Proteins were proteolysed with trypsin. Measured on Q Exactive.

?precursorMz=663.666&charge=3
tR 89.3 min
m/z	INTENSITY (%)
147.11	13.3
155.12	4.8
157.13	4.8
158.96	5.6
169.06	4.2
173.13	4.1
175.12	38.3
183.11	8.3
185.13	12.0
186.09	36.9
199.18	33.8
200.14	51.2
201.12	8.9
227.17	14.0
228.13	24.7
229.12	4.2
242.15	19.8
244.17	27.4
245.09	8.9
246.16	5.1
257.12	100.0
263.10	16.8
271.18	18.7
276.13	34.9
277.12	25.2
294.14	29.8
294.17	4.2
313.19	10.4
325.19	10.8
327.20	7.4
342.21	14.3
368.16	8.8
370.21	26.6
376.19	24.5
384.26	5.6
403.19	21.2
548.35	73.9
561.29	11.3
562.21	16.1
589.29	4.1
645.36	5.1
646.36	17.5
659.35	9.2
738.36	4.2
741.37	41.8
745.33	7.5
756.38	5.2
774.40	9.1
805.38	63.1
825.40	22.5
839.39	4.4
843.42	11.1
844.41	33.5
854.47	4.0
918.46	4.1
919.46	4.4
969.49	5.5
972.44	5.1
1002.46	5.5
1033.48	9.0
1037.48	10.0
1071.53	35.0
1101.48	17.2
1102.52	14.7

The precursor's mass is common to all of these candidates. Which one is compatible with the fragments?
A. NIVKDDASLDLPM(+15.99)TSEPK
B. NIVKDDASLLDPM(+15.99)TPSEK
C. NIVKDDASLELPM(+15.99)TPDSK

A, sequence NIVKDDASLDLPM(+15.99)TSEPK. b and y ions with a match: 12 for A, 9 for B and 6 for C.

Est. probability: 99%
Fragment matches:
805.38,y7
200.14,a2
741.37,y7-CH4SO
1071.53,b10
244.17,y2
228.13,b2
825.40,b8-H2O
403.19,y7++
562.21,int. PM(+15.99)TSE
147.11,y1
561.29,y5
843.42,b8
1033.48,y9
327.20,b3
969.49,y9-CH4SO
756.38,b7
919.46,y8 M+1
918.46,y8